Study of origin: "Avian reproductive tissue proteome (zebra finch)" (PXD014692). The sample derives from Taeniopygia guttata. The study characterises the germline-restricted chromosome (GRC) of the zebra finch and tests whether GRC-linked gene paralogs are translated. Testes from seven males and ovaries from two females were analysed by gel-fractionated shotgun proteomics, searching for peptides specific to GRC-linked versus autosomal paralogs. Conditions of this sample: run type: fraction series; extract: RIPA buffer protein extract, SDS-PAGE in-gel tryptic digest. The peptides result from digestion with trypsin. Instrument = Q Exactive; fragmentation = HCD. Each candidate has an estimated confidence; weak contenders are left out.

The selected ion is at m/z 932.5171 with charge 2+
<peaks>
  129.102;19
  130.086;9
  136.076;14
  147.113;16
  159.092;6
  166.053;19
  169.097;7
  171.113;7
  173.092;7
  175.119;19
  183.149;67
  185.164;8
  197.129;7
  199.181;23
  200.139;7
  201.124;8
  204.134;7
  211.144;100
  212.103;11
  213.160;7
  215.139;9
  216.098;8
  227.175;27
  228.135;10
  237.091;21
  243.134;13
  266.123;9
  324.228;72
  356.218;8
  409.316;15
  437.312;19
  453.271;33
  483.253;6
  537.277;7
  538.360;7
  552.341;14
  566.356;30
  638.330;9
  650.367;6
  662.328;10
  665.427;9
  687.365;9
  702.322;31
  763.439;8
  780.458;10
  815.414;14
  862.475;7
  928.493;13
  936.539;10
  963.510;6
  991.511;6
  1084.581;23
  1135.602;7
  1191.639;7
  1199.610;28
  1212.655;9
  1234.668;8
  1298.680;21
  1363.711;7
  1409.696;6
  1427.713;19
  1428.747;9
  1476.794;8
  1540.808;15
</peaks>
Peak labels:
166.053  y1
173.092  y2-CH4SO
183.149  a2
185.164  internal VI-CO
199.181  internal IL-CO
201.124  internal SL
211.144  b2
213.160  internal VI
215.139  internal LE-CO
216.098  internal QS
227.175  internal IL
237.091  y2
243.134  internal LE
266.123  internal HQ
324.228  b3
356.218  internal ILE
409.316  a4
437.312  b4
453.271  internal PILE
538.360  a5
552.341  internal PILEV
566.356  b5
638.330  y6-CH4SO
665.427  b6
702.322  y6
780.458  b7
815.414  y7
928.493  y8
936.539  b9
1084.581  y10
1199.610  y11
1298.680  y12
1427.713  y13
1540.808  y14
Match: LPILEVDGVIIHQSLAM[+15.9949]
Match confidence: almost certain
Mods: oxidation on M17
Precursor error: +1.1 ppm
Bonds covered: 11 of 16
Source protein: Hematopoietic prostaglandin D synthase (HPGDS, H0YY59)
Position in protein: 96-112
Organism: Taeniopygia guttata
Precursor neutral mass: 1863.020 Da
Termini: one end was not made by the enzyme
Order taken from the database: L1-P2, G8-V9, H12-L15